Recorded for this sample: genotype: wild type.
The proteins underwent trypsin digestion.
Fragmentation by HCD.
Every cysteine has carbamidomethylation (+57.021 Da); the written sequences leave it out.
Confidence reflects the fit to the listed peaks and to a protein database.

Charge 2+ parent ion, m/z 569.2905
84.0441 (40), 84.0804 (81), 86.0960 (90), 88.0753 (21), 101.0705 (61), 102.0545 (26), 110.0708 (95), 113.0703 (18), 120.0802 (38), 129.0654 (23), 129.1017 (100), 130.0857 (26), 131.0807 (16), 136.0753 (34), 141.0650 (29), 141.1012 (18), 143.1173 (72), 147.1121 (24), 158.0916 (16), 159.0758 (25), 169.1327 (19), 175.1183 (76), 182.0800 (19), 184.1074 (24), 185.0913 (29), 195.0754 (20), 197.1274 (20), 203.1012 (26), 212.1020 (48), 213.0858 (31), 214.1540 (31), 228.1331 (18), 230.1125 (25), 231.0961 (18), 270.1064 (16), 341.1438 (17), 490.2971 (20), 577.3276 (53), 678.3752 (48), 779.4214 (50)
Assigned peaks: 175.1183: y_1; 490.2971: y_4; 577.3276: y_5; 678.3752: y_6; 779.4214: y_7; 129.0654: b_2; 230.1125: b_3; 158.0916: y_1-NH3; 212.1020: b_3-H2O; 341.1438: b_4-H2O; 101.0705: a_2; 84.0441: E-H2O immonium; 86.0960: L/I immonium; 102.0545: E immonium
Peptide call: AGTETTSTTLR (0.99)
Modified residues: none
Theoretical neutral mass: 1136.5673 Da
Precursor error: -0.8 ppm
Backbone bonds with an ion: 7 of 10
Order not shown by the fragments: A1-G2, T8-L10